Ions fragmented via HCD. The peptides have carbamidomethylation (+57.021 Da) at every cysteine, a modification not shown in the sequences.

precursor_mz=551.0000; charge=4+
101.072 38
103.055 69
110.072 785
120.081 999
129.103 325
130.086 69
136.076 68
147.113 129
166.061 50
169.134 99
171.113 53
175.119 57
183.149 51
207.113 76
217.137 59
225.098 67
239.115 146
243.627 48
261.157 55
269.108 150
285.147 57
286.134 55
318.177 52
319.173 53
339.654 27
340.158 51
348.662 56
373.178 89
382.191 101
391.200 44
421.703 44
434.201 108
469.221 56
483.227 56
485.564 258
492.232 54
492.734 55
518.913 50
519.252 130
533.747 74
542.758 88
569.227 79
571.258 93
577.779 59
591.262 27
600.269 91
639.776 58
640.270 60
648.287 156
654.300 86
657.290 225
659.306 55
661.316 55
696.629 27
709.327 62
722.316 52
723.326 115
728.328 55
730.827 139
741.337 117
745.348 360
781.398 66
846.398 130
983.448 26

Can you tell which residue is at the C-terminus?
Lysine [K].

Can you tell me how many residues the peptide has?
20 residues.

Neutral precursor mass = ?
2199.971 Da, found by subtracting 1.00728 from the m/z and multiplying the difference by 4.

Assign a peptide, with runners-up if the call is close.
LMHSQGSFNDTHTPESNGNK, 0.99

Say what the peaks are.
| m/z | ion |
|---|---|
| 101.072 | Imm-Q |
| 110.072 | Imm-H |
| 120.081 | Imm-F |
| 129.103 | y(1)-H2O+ |
| 130.086 | y(1)-NH3+ |
| 147.113 | y(1)+ |
| 217.137 | a(2)+ |
| 225.098 | internal-HS |
| 239.115 | internal-TH |
| 261.157 | y(2)+ |
| 269.108 | internal-MH |
| 318.177 | y(3)+ |
| 373.178 | y(7)++ |
| 382.191 | b(3)+ |
| 469.221 | b(4)+ |
| 483.227 | y(9)-H2O++ |
| 492.232 | y(9)++ |
| 492.734 | y(9)++ M+1 |
| 519.252 | y(5)+ |
| 533.747 | y(10)-H2O++ |
| 542.758 | y(10)++ |
| 591.262 | y(11)-H2O++ |
| 600.269 | y(11)++ |
| 654.300 | b(6)+ |
| 657.290 | y(12)++ |
| 696.629 | y(19)+++ |
| 722.316 | y(13)-NH3++ |
| 723.326 | b(7)-H2O+ |
| 728.328 | y(7)-NH3+ |
| 730.827 | y(13)++ |
| 741.337 | b(7)+ |
| 745.348 | y(7)+ |
| 846.398 | y(8)+ |
| 983.448 | y(9)+ |